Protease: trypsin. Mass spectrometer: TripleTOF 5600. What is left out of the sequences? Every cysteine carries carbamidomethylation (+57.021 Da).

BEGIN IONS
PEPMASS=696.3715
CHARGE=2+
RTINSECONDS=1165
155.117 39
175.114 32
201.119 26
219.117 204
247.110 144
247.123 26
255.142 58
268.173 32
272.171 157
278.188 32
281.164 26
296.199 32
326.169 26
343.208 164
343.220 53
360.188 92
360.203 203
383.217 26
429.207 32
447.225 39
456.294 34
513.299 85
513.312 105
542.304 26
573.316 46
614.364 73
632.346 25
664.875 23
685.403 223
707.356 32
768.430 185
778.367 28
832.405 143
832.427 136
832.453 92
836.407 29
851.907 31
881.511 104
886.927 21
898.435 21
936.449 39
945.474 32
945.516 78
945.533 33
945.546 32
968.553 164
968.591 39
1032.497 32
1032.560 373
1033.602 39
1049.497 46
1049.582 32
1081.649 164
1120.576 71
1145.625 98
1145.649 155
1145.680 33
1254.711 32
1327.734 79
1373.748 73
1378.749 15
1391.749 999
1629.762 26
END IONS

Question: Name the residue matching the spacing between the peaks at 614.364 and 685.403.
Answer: The step is 71.039; alanine (A) has residue mass 71.037 and matches it.

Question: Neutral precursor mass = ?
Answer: 1390.728 Da; that is (m/z − 1.00728) times 2.

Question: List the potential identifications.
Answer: M(+15.99)VLSLM(+15.99)ATGIAPR [99%]

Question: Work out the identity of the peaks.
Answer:
mz,ion
219.117,a2
247.110,b2
255.142,y2-NH3
272.171,y2
343.208,y3
447.225,b4
456.294,y4
513.312,y5
542.304,b5-H2O
573.316,y11++
614.364,y6
685.403,y7
707.356,b6
768.430,y8-CH4SO
832.427,y8
936.449,b9
945.516,y9
968.553,y10-CH4SO
1032.560,y10
1120.576,b11
1145.625,y11

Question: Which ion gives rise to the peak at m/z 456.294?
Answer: Ion y4 is the peak at m/z 456.294: the last 4 residues (IAPR), charge 1+.

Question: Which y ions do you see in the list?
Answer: y2, y3, y4, y5, y6, y7, y8, y9, y10 and y11.

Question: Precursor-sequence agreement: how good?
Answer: Against the calculated m/z of 696.3729, the error is -2.0 ppm.

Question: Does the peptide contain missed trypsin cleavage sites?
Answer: No missed sites.